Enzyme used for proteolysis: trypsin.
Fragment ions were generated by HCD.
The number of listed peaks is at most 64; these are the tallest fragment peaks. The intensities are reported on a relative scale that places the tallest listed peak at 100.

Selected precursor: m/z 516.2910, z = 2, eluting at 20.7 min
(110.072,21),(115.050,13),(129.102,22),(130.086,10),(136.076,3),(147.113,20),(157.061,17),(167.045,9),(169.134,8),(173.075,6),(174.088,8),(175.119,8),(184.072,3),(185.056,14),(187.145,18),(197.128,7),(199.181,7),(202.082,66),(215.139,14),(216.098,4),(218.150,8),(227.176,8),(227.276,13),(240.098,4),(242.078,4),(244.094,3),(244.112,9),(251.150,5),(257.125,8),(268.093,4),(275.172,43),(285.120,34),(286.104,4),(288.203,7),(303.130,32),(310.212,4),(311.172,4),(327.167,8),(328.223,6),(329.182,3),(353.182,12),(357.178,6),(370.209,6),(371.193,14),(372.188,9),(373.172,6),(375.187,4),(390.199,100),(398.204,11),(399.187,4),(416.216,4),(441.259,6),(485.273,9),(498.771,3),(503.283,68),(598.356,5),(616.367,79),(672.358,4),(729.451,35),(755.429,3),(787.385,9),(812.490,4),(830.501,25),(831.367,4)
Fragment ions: 129.10 y1-H2O; 130.09 y1-NH3; 147.11 y1; 174.09 a2; 184.07 b2-H2O; 185.06 b2-NH3; 187.15 int(TL-CO); 197.13 int(TL-H2O); 199.18 int(LI-CO); 202.08 b2; 215.14 int(TL); 216.10 int(NT); 218.15 y2; 227.18 int(LI); 244.09 int(N(deam)GA); 275.17 y3; 285.12 b3-H2O; 286.10 b3-NH3; 303.13 b3; 310.21 int(TLI-H2O); 311.17 int(NTL-H2O); 328.22 int(TLI); 329.18 int(NTL); 357.18 int(IN(deam)GA); 372.19 y4-H2O; 373.17 y4-NH3; 390.20 y4; 398.20 b4-H2O; 399.19 b4-NH3; 416.22 b4; 503.28 y5; 616.37 y6; 729.45 y7; 812.49 y8-H2O; 830.50 y8
Candidate sequences:
1. SNTLIIN(deam)GAK | 99%
Order not shown by the fragments: S1-N2